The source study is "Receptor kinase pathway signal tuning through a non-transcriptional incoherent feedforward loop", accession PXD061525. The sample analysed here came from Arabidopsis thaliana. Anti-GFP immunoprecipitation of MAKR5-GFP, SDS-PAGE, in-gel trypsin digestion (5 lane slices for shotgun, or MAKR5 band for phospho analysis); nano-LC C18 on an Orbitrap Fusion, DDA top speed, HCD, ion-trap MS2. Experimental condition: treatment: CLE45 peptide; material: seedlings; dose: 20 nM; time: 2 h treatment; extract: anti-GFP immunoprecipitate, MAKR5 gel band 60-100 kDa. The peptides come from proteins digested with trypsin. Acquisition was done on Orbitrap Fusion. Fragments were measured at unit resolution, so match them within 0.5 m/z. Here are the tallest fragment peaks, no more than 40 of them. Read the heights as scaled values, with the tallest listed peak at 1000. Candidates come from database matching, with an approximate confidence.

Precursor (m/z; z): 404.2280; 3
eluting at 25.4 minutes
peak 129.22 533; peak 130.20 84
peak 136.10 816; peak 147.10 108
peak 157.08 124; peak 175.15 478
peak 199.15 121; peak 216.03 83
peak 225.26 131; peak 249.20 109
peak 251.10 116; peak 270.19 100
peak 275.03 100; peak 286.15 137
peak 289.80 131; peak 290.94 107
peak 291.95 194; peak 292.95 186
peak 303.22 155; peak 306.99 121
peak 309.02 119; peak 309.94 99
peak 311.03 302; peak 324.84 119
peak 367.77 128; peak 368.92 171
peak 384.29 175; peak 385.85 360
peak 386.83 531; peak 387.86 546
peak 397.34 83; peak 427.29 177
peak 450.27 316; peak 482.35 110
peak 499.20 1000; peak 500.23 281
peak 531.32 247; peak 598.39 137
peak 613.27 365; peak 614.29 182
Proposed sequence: RINDVYFKR
Conf.: 0.99
PTMs: none
Elemental formula: C55H87N17O14
Calculated mass: 1209.6618 Da
Matched intensity: 51%
Backbone bonds with an ion: 7 of 8
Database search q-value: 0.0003
Measured neutral mass: 1209.662 Da
Order not shown by the fragments: R1-I2
Ions assigned:
mz,ion
129.22,a1
136.10,immonium Y
157.08,y1-H2O
175.15,y1
270.19,b2
286.15,y2-NH3
303.22,y2
384.29,b3
450.27,y3
499.20,b4
500.23,b4 13C
598.39,b5
613.27,y4
614.29,y4 13C